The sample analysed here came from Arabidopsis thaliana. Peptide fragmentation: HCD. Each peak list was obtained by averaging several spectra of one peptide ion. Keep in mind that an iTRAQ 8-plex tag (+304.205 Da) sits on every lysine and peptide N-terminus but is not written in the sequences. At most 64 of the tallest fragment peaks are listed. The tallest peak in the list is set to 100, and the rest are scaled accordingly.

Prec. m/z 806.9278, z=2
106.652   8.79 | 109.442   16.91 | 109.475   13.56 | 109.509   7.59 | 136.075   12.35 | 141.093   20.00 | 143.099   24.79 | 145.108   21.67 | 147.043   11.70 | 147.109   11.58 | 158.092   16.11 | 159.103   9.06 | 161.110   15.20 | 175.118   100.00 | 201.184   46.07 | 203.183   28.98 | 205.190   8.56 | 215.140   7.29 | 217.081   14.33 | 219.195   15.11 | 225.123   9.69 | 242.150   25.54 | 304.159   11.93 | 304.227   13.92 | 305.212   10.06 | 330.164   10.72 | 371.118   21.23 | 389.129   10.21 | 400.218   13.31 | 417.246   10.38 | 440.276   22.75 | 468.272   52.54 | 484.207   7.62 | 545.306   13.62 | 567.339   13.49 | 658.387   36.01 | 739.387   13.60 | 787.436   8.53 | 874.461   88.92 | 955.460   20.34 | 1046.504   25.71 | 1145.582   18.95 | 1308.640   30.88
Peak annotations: {"immonium Y": 136.075, "y1-NH3": 158.092, "y1": 175.118, "internal SE": 217.081, "internal LQ": 242.150, "y2": 304.159, "tag ion": 305.212, "internal SEL": 330.164, "internal GDSE": 389.129, "y3-NH3": 400.218, "y3": 417.246, "a1": 440.276, "b1": 468.272, "y4": 545.306, "b2": 567.339, "y5": 658.387, "b4": 739.387, "y6": 787.436, "y7": 874.461, "b6": 955.460, "y9": 1046.504, "y10": 1145.582}
First choice: YVGDSELQLER (very strong, 99%)
Calculated monoisotopic mass: 1611.8411 Da
Cleavages seen: 9 of 10
Taxon: Arabidopsis thaliana
Order not shown by the fragments: G3-D4